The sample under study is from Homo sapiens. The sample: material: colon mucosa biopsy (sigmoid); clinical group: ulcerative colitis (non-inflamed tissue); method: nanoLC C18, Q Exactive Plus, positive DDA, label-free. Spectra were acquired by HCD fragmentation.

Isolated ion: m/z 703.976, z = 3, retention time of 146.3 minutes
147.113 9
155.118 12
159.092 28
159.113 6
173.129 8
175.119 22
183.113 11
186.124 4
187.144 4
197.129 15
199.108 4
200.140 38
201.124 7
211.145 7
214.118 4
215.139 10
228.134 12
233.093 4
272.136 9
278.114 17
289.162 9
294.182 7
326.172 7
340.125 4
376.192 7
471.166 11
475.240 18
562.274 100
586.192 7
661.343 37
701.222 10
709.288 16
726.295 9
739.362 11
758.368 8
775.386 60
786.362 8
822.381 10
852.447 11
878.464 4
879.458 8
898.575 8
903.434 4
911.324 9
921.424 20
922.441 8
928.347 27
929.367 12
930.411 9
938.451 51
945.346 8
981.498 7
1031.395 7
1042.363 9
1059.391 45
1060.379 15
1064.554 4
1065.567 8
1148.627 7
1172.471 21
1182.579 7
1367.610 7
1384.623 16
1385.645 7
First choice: NLDDMHSDMIYNVSWNR (prob. 99%)
Calculated monoisotopic mass: 2108.9044 Da; Matched intensity: 66%; Bond coverage: 11 of 16; Residues the ladder does not order: N1-L2, D3-H6, S7-D8
Peak identities: [(159.092, "imm W"), (175.119, "y1"), (186.124, "int. NV-CO"), (200.140, "a2"), (214.118, "int. NV"), (228.134, "b2"), (272.136, "y2-NH3"), (278.114, "int. YN"), (289.162, "y2"), (340.125, "int. HSD"), (471.166, "int. DMHS"), (475.240, "y3"), (562.274, "y4"), (661.343, "y5"), (726.295, "b6"), (775.386, "y6"), (911.324, "b8-NH3"), (921.424, "y7-NH3"), (928.347, "b8"), (938.451, "y7"), (1031.395, "a9"), (1042.363, "b9-NH3"), (1059.391, "b9"), (1172.471, "b10"), (1182.579, "y9"), (1367.610, "y11-NH3"), (1384.623, "y11")]